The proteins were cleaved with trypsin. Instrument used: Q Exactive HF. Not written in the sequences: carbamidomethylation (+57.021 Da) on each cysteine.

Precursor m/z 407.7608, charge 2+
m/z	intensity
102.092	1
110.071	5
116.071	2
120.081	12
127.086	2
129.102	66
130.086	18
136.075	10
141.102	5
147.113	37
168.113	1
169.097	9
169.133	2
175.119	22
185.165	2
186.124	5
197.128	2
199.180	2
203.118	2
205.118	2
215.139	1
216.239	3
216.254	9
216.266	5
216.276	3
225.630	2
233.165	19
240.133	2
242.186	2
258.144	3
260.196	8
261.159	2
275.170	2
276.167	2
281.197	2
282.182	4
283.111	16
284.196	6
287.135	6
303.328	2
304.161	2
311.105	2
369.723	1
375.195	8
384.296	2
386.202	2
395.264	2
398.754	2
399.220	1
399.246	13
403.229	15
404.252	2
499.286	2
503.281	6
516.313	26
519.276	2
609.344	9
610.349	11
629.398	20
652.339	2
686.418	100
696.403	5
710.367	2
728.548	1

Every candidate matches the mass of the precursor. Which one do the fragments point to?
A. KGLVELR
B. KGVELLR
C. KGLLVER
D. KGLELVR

C, peptide KGLLVER. Number of matched b and y ions: 5 for A, 4 for B, 7 for C and 5 for D.

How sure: very high, 99%
What each peak is: 175.12 is y1, 304.16 is y2, 403.23 is y3, 516.31 is y4, 629.40 is y5, 686.42 is y6, 186.12 is b2, 287.14 is y2-NH3, 386.20 is y3-NH3, 499.29 is y4-NH3, 168.11 is b2-H2O, 169.10 is b2-NH3, 281.20 is b3-H2O, 282.18 is b3-NH3, 395.26 is b4-NH3, 398.75 is parent-H2O²⁺, 399.25 is parent-NH3²⁺, 284.20 is internal GLL